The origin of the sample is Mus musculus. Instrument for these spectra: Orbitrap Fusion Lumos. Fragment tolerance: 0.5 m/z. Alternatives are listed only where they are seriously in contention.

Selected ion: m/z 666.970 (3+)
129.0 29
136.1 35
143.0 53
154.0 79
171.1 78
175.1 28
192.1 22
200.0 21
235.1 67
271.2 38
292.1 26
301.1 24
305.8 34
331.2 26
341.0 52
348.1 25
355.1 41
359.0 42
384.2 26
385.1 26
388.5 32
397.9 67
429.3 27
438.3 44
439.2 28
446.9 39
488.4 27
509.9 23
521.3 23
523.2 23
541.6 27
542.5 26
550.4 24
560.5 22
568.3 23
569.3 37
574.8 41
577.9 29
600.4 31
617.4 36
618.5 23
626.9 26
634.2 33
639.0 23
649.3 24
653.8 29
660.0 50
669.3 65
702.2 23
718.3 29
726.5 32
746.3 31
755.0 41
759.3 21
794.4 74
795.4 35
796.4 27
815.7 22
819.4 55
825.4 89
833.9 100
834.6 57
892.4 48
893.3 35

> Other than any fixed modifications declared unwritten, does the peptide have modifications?
Yes. To be listed: oxidation on M2 and phosphorylation on S15.

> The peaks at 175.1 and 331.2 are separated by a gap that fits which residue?
With a residue mass of 156.1, arginine (R) matches the gap of 156.1.

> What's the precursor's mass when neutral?
1997.888 Da, calculated as (m/z − 1.00728) × 3.

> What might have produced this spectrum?
SM[+15.9949]GTGDSAGVEVPSS[+79.9663]PLRR
Match confidence: fairly high
Other contenders: SM[+15.9949]GTGDSAGVEVPS[+79.9663]SPLRR (very low)
Same sequence; the site is what is uncertain.

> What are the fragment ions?
y1: 175.1
b2: 235.1
b3: 292.1
y2: 331.2
y4: 541.6
y11++: 639.0
y13++: 718.3
y7-H3PO4: 794.4
y7: 892.4

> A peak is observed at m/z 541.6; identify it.
You are looking at y4 at m/z 541.6, which corresponds to the last 4 residues (PLRR), charge 1+.

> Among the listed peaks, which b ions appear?
b2 and b3.